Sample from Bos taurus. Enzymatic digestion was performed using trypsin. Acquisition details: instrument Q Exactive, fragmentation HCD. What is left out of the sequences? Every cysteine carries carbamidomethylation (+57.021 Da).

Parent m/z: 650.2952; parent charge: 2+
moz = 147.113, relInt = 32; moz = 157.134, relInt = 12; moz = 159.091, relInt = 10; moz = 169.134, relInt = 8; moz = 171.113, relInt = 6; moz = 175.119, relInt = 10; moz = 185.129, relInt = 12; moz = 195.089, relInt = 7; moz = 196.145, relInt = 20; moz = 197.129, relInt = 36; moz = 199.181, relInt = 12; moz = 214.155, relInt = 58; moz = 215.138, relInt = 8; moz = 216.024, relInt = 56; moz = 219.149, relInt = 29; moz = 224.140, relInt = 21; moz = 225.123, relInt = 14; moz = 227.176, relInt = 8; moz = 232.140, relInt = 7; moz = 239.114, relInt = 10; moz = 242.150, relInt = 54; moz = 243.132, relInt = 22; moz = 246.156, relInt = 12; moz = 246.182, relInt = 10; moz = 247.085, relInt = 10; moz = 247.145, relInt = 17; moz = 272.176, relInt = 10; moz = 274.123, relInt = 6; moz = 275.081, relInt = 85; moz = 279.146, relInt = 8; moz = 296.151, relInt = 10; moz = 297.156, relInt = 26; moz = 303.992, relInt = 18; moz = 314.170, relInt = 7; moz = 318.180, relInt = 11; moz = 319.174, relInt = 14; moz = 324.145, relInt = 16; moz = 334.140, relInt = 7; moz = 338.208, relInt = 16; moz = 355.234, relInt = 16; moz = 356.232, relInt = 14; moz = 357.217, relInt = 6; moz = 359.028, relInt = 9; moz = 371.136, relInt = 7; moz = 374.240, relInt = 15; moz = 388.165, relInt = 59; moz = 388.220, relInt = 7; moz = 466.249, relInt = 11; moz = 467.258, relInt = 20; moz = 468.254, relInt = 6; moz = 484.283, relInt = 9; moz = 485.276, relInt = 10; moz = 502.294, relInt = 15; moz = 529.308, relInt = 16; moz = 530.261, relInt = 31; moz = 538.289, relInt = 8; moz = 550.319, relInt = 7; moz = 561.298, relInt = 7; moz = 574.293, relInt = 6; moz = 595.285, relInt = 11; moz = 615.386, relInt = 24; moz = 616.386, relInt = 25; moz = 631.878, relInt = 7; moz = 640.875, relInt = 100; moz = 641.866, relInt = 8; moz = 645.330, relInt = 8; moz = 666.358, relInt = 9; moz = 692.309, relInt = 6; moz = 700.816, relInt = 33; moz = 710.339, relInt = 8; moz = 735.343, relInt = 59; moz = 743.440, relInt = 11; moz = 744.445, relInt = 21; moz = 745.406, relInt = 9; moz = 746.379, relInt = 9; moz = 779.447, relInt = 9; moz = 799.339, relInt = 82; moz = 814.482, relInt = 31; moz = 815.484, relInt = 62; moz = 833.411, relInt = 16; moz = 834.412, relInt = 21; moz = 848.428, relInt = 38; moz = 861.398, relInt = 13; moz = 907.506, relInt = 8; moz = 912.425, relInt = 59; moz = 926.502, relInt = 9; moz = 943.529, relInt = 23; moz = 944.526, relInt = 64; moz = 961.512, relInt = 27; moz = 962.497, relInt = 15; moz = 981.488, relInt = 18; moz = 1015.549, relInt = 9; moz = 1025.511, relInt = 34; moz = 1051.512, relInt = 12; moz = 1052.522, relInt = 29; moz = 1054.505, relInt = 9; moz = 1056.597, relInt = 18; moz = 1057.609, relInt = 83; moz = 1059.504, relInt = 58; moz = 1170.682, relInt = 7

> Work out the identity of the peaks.
175.119 y1; 232.140 y2; 247.085 a2; 275.081 b2; 319.174 y3; 371.136 b3-NH3; 388.165 b3; 595.285 y5; 735.343 y7-CH4SO; 799.339 y7; 848.428 y8-CH4SO; 912.425 y8; 961.512 y9-CH4SO; 1025.511 y9

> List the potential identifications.
NCLLGM(ox)EFSGR (0.99)
Likely interfering peptide: QLLEAQLQQVK (2+, m/z 649.38): 147.113 y1; 242.150 b2; 246.182 y2; 355.234 b3; 374.240 y3; 615.386 y5; 743.440 y6; 814.482 y7